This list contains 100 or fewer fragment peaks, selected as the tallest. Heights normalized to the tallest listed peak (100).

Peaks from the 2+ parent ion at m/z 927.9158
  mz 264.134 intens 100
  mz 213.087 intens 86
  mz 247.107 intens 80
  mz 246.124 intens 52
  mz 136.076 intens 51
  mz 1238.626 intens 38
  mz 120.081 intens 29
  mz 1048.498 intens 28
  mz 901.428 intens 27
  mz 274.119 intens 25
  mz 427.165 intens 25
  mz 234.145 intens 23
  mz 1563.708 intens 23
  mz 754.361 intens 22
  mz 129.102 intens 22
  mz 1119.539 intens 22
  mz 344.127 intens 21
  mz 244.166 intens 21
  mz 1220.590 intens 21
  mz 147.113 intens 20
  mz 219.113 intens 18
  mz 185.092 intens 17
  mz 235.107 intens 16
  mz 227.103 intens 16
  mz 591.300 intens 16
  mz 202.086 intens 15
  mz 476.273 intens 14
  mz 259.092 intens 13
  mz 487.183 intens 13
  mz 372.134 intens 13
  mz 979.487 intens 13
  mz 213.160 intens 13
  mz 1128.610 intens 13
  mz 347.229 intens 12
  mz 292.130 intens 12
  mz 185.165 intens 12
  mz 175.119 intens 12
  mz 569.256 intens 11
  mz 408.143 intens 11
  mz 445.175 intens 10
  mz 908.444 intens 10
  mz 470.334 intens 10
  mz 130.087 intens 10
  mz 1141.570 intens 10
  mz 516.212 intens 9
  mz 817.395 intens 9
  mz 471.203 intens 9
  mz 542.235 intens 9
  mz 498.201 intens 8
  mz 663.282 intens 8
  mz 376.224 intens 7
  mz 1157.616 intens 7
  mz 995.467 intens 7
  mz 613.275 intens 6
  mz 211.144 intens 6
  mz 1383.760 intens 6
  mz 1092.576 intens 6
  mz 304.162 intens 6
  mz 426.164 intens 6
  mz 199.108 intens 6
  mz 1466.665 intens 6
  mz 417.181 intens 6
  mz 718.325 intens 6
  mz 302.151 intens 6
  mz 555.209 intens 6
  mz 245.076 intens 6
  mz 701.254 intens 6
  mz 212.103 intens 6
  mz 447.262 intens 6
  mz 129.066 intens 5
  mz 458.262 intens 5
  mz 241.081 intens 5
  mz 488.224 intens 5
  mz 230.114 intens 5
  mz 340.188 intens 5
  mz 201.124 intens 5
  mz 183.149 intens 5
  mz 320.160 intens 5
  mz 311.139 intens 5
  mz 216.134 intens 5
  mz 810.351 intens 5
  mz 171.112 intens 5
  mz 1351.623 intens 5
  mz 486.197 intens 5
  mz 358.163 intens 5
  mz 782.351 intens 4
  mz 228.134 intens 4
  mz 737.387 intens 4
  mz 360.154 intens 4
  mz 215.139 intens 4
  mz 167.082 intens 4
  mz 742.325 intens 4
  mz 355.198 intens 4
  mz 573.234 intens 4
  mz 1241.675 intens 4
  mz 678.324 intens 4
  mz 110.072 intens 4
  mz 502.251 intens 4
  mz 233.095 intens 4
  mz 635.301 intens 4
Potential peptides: {"QYPDMTAFFYDELSK": "99%"}
Molecular formula: C86H119N17O27S; Precursor error: -0.6 ppm; Share of listed intensity explained: 45%; Precursor neutral mass: 1853.817 Da
Ions assigned: {"a(2)": 264.134, "imm(Y)": 136.076, "imm(F)": 120.081, "y(8)": 1048.498, "y(7)": 901.428, "b(2)-H2O": 274.119, "y(2)": 234.145, "y(13)": 1563.708, "y(6)": 754.361, "y(1)-H2O": 129.102, "y(9)": 1119.539, "int(PDM)": 344.127, "y(10)": 1220.590, "y(1)": 147.113, "y(5)": 591.300, "y(4)": 476.273, "b(4)-NH3": 487.183, "y(3)": 347.229, "b(2)": 292.130, "int(YDE)": 408.143, "int(PDMT)": 445.175, "y(1)-NH3": 130.087, "int(PDMTA)": 516.212, "int(PDMTAF)": 663.282, "int(FYD)": 426.164, "y(12)": 1466.665, "int(TAF-H2O)": 302.151, "int(FYDE)": 555.209, "y(4)-H2O": 458.262, "int(TAF)": 320.160, "y(2)-H2O": 216.134, "y(11)": 1351.623, "b(4)-H2O": 486.197, "int(DEL)": 358.163, "y(13)^2": 782.351, "int(FFYD)": 573.234}

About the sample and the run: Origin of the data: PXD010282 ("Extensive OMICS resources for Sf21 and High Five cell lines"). The study covers Spodoptera frugiperda and Trichoplusia ni. Protease used: trypsin. Fragments with a clear isotope pattern were recalculated as singly charged ions.